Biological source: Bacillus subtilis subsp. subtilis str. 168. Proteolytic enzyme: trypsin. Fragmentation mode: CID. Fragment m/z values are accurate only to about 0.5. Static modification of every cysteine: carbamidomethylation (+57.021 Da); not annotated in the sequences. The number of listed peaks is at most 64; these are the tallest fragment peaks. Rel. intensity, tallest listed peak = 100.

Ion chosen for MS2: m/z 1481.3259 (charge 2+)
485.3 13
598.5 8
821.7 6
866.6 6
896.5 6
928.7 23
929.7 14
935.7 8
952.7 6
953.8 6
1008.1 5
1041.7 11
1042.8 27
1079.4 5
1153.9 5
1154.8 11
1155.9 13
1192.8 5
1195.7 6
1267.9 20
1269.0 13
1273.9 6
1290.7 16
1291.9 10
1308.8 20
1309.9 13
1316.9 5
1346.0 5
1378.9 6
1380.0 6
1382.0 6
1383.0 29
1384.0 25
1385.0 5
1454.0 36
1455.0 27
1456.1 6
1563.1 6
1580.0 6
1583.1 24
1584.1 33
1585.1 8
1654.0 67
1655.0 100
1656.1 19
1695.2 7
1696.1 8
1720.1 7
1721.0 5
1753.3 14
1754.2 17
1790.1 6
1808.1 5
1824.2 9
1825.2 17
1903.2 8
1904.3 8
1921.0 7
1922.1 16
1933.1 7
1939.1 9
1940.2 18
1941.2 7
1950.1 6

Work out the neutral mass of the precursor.
In daltons, 2960.637, from (m/z − 1.00728) × 2.

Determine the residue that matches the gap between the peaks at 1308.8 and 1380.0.
The interval measures 71.2 and matches alanine (A), residue mass 71.0.

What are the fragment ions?
y(5) at 485.3, y(9) at 928.7, y(10) at 1041.7, y(11) at 1154.8, y(12) at 1267.9, y(13) at 1383.0, y(14) at 1454.0, y(15) at 1583.1, y(16) at 1654.0, y(17) at 1753.3, y(18) at 1824.2, y(19) at 1939.1, b(9) at 952.7, b(13) at 1308.8, b(14) at 1380.0, b(16) at 1580.0, b(18) at 1808.1, y(19)-NH3 at 1922.1, b(8)-H2O at 821.7, b(9)-NH3 at 935.7, b(12)-NH3 at 1192.8, b(13)-H2O at 1290.7, b(18)-H2O at 1790.1, b(19)-H2O at 1903.2, y(9) isotope at 929.7, y(12) isotope at 1269.0, b(13) isotope at 1309.9, y(13) isotope at 1384.0, y(14) isotope at 1455.0, y(17) isotope at 1754.2, b(19)-H2O isotope at 1904.3

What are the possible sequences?
TLISNPVNIADAVAEADLLICAVLIPGAK
Posterior probability: 99%

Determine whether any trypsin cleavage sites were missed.
There are none.

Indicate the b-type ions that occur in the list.
b9, b13, b14, b16 and b18.

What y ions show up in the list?
y5, y9, y10, y11, y12, y13, y14, y15, y16, y17, y18 and y19.